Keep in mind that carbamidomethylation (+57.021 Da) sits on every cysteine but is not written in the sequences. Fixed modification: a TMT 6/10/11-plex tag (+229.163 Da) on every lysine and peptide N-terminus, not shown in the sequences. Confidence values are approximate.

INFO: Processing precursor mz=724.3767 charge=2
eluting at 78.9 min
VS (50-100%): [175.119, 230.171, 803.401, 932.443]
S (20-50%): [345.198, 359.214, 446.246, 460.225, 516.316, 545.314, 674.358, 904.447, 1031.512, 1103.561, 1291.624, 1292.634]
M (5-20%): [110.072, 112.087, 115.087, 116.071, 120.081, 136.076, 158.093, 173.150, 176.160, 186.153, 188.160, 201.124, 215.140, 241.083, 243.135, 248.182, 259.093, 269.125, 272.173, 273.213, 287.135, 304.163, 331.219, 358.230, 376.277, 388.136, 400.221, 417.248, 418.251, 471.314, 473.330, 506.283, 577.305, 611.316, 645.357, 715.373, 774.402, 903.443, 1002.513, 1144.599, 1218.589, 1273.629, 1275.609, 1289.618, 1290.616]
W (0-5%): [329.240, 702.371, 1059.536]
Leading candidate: DTVEEEVLER
Assignment confidence: near certain
Elemental formula: C58[13C]4H103N14[15N]O24
Theoretical neutral mass: 1446.7405 Da
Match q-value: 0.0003
Source protein: Chromo domain-containing protein 1 (CHD1, P32657)
Location: 823-832
Organism: Saccharomyces cerevisiae
Assignments:
112.09	Imm-R-NH3
158.09	y1-NH3
175.12	y1
201.12	int(TV)
215.14	int(LE-CO)
230.17	tag ion
241.08	int(EE-H2O)
243.14	int(LE)
259.09	int(EE)
287.14	y2-NH3
304.16	y2
345.20	b1
388.14	int(EEE)
400.22	y3-NH3
417.25	y3
418.25	a2
446.25	b2
516.32	y4
545.31	b3
645.36	y5
674.36	b4
715.37	p-H2O(2+)
774.40	y6
803.40	b5
903.44	y7
904.45	a6
932.44	b6
1002.51	y8
1031.51	b7
1103.56	y9
1144.60	b8
1273.63	b9

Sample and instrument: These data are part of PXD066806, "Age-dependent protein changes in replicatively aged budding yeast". The analysed material came from Saccharomyces cerevisiae. Sample conditions: strain: BY4743 (diploid); material: isolated nuclei. Enzyme: trypsin. For these measurements the instrument was Q Exactive.